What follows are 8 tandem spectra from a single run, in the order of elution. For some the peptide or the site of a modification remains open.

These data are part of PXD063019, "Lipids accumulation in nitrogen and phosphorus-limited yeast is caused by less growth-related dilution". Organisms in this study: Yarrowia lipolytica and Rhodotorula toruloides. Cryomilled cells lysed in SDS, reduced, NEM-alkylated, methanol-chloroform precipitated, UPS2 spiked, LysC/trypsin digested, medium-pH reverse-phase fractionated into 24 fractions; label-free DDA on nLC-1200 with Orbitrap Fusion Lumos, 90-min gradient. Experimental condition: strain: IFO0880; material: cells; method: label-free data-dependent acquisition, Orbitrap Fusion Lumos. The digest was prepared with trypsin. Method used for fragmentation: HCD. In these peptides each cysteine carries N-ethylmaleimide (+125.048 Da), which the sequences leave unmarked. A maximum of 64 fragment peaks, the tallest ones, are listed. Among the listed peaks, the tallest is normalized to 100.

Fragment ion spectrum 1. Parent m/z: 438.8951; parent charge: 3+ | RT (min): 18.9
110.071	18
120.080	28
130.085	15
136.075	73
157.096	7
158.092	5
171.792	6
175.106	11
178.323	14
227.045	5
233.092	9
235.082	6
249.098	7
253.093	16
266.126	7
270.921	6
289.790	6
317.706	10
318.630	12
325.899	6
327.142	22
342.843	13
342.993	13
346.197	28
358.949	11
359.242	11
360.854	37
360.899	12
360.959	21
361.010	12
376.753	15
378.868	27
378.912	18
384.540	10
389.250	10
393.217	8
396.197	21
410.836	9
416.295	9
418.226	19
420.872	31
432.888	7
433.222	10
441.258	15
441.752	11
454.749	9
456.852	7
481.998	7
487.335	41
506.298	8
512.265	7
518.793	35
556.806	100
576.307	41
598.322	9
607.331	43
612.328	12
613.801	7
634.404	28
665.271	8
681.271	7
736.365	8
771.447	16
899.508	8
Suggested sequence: YDHQHFALRK (95%)
Elemental formula: C60H87N19O15
Theoretical neutral mass: 1313.6629 Da
Precursor mass error: +0.4 ppm
Intensity explained: 35%
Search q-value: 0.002
Peak assignments: 110.071 [Imm-H]; 120.080 [Imm-F]; 130.085 [y1-NH3]; 136.075 [Imm-Y]; 317.706 [y5^2]; 346.197 [y8^3]; 384.540 [y9^3]; 416.295 [y3]; 432.888 [precursor-H2O^3]; 433.222 [precursor-NH3^3]; 441.752 [y7-NH3^2]; 487.335 [y4]; 518.793 [y8^2]; 576.307 [y9^2]; 634.404 [y5]; 681.271 [b5]; 899.508 [y7]

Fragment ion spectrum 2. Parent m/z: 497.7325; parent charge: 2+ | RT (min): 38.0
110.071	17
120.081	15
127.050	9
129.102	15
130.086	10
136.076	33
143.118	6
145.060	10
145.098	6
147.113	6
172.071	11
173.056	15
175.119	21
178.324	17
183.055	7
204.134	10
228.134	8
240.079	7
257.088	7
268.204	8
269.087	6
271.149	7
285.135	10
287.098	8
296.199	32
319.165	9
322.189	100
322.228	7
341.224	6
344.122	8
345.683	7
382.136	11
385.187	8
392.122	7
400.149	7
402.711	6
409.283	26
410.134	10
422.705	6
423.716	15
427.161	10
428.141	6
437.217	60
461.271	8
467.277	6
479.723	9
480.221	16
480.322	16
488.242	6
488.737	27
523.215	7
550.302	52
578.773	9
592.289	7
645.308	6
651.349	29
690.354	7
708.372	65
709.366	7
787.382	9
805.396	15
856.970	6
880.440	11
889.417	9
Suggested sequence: not identified

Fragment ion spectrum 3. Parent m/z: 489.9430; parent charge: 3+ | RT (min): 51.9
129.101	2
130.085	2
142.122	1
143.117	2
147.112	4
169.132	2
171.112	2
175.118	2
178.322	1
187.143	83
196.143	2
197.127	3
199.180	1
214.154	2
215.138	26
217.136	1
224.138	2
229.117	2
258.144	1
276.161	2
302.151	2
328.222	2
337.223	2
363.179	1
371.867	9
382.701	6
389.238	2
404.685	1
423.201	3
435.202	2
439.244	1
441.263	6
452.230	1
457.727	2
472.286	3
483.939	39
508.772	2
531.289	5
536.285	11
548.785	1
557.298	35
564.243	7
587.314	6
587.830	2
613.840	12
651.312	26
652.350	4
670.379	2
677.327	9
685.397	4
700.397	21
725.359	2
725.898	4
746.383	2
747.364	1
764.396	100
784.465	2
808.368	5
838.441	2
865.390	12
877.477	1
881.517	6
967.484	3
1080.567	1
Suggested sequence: QLLPLRQDDLEK (99%)
Elemental formula: C64H110N18O21
Theoretical neutral mass: 1466.8093 Da
Precursor mass error: -1.4 ppm
Intensity explained: 26%
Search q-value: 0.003
Peak assignments: 129.101 [y1-H2O]; 130.085 [y1-NH3]; 147.112 [y1]; 214.154 [a2]; 224.138 [b2-H2O]; 258.144 [y2-H2O]; 337.223 [b3-H2O]; 371.867 [y9^3]; 389.238 [y3]; 452.230 [y7^2]; 483.939 [precursor-H2O^3]; 508.772 [y8^2]; 531.289 [b9-H2O^2]; 548.785 [y9-NH3^2]; 557.298 [y9^2]; 587.830 [b10-H2O^2]; 613.840 [y10^2]; 652.350 [b11-H2O^2]; 670.379 [y11^2]; 725.359 [PLRQDD internal]
Another precursor seems to contribute: TILDLM[Oxidation]TR (2+), giving 175.118 [y1]; 215.138 [b2]; 328.222 [b3]; 423.201 [y3]; 536.285 [y4]; 651.312 [y5]; 764.396 [y6]; 877.477 [y7]

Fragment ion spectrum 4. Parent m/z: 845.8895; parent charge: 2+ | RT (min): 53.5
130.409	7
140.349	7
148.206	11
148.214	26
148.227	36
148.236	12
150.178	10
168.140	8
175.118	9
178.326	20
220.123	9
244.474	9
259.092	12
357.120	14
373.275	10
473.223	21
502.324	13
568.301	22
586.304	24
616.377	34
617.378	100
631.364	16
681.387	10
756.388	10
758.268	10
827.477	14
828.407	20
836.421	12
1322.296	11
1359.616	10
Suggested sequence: unknown

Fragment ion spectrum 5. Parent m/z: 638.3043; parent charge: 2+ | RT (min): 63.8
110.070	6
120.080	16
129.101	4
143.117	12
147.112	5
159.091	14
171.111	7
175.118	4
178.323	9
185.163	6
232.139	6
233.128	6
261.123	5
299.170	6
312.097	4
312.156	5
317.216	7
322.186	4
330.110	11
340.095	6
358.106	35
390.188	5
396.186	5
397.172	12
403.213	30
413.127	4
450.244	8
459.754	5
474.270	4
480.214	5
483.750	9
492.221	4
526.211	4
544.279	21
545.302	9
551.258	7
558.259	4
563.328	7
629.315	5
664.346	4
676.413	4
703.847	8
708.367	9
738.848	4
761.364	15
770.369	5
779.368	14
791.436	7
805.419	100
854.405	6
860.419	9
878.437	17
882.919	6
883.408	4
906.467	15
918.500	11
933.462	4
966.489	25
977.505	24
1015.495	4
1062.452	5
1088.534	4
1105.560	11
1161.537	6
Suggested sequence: ECIPYALEGR (98%)
Elemental formula: C56H86N14O18S
Theoretical neutral mass: 1274.5965 Da
Precursor mass error: -1.9 ppm
Intensity explained: 35%
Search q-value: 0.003
Organism: Rhodotorula toruloides
Peak assignments: 175.118 [y1]; 232.139 [y2]; 330.110 [a2]; 340.095 [b2-H2O]; 358.106 [b2]; 403.213 [y7^2]; 459.754 [y8^2]; 474.270 [y4]; 545.302 [y5]; 708.367 [y6]; 805.419 [y7]; 918.500 [y8]

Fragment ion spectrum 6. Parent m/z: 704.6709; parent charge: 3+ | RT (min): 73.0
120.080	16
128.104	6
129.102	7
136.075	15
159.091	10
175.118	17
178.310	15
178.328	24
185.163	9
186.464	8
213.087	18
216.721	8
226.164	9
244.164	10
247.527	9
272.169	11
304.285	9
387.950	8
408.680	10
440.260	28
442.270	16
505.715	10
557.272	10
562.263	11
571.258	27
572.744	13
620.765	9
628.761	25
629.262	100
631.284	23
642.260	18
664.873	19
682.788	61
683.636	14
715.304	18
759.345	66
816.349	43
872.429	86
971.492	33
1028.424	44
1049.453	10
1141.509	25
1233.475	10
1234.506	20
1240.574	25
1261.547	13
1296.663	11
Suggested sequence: REGEGADTPDLVIQDCLR (90%)
Elemental formula: C87H142N26O33S
Theoretical neutral mass: 2110.9953 Da
Precursor mass error: -2.1 ppm
Intensity explained: 45%
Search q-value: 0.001
Peak assignments: 175.118 [y1]; 213.087 [PD internal]; 408.680 [b8^2]; 505.715 [b10-H2O^2]; 571.258 [b11^2]; 631.284 [y4]; 715.304 [b7]; 759.345 [y5]; 816.349 [b8]; 872.429 [y6]; 971.492 [y7]; 1028.424 [b10]; 1141.509 [b11]; 1240.574 [b12]; 1296.663 [y10]

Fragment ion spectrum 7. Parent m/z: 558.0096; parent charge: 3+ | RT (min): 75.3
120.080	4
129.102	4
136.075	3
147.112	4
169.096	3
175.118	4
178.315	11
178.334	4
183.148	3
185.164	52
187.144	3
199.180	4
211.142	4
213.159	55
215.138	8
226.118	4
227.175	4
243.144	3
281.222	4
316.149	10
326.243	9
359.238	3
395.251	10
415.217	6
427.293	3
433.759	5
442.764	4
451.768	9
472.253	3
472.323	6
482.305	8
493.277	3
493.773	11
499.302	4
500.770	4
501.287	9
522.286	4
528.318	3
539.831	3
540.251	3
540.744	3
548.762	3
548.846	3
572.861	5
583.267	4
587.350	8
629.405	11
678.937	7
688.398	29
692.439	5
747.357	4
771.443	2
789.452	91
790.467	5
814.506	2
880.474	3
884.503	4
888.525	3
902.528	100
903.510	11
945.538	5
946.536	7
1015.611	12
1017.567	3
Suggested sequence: SDIVILNKPPLPLPR (80%)
Peak assignments: 175.118 [y1]; 316.149 [b3]; 395.251 [y7^2]; 415.217 [b4]; 482.305 [y4]; 572.861 [y10^2]; 587.350 [b11-NH3^2]; 629.405 [y11^2]; 678.937 [y12^2]; 692.439 [y6]
Another precursor seems to contribute: VLITTDLLAR (2+), giving 213.159 [b2]; 326.243 [b3]; 359.238 [y3]; 472.323 [y4]; 688.398 [y6]; 902.528 [y8]; 1015.611 [y9]

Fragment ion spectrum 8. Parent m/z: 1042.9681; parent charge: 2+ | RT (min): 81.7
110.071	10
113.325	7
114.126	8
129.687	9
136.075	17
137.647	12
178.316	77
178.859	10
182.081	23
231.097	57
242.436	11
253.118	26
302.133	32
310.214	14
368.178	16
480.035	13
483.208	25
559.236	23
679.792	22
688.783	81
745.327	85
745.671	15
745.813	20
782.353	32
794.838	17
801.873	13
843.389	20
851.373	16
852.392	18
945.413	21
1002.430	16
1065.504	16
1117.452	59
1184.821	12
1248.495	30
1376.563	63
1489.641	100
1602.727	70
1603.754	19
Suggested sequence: unknown